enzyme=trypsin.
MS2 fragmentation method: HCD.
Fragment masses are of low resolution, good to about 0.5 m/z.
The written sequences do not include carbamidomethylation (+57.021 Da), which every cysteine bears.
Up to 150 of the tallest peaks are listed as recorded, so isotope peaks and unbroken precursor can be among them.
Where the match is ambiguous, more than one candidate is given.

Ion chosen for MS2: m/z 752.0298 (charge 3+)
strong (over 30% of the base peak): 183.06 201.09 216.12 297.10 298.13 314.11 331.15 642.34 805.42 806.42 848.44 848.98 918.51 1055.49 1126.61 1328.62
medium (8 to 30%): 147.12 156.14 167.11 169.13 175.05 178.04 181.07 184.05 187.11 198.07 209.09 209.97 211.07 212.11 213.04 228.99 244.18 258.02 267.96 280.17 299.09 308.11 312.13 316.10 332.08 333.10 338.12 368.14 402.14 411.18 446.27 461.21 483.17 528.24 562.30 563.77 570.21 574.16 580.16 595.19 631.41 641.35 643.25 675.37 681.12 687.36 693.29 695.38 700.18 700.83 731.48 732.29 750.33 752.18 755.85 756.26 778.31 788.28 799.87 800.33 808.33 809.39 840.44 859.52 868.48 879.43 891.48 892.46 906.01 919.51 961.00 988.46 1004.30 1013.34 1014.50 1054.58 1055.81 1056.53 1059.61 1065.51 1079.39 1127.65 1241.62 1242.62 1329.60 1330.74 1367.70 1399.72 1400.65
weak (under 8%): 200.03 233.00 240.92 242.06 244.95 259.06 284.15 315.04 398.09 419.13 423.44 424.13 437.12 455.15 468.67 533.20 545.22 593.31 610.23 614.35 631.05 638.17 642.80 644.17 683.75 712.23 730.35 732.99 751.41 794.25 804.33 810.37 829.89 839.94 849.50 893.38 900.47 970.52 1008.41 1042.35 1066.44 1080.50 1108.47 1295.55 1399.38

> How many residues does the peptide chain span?
Number of residues: 21.

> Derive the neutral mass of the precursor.
That works out to 2253.068 Da: (m/z − 1.00728) × 3.

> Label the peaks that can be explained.
mz,ion
175.05,y1
201.09,a2
316.10,b3
331.15,y3
446.27,y4
528.24,y5-NH3 or y9++
545.22,y5
563.77,y10++
638.17,b6-H2O
642.34,y6
700.83,y13++
799.87,y15++
805.42,y7
806.42,y7 M+1
848.44,y16++
900.47,y8-H2O
906.01,y17++
918.51,y8
919.51,y8 M+1
1013.34,y19++ or b10
1055.49,y9
1126.61,y10
1127.65,y10 M+1
1241.62,y11
1242.62,y11 M+1
1328.62,y12
1329.60,y12 M+1
1399.72,y13
1400.65,y13 M+1

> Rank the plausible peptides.
1. EVSQDPAQASDAHIYPVDVGR	99%

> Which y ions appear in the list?
y1, y3, y4, y5, y6, y7, y8, y9, y10, y11, y12, y13, y15, y16 and y17.

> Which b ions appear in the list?
b3.

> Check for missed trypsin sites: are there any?
None were missed.

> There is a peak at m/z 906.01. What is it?
m/z 906.01, ion y17++, the last 17 residues (DPAQASDAHIYPVDVGR), charge 2+.